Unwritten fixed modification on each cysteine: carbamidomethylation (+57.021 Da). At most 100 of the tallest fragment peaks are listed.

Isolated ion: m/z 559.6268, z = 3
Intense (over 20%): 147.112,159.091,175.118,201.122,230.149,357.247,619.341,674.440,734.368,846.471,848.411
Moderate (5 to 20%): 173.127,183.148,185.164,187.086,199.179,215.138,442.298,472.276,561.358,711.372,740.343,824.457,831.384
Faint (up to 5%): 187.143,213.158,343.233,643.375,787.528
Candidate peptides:
  TKIVNSWNDFDPLK	99%
PTMs: none | Calculated monoisotopic mass: 1675.8570 Da | Cleavages seen: 10 of 13 | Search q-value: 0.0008 | Precursor neutral mass: 1675.859 Da | Order not fixed by the main ion series: T1-K2, N5-S6, P12-L13
Fragment assignments: y1 at 147.112, y3 at 357.247, y4 at 472.276, y5 at 619.341, y6 at 734.368, y7 at 848.411, b2 at 230.149, b3 at 343.233, b4 at 442.298, b6 at 643.375, y7-NH3 at 831.384, int. IV-CO at 185.164, int. IV at 213.158, immonium W at 159.091

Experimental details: Peptides were produced with trypsin as the protease. The data come from Q Exactive HF.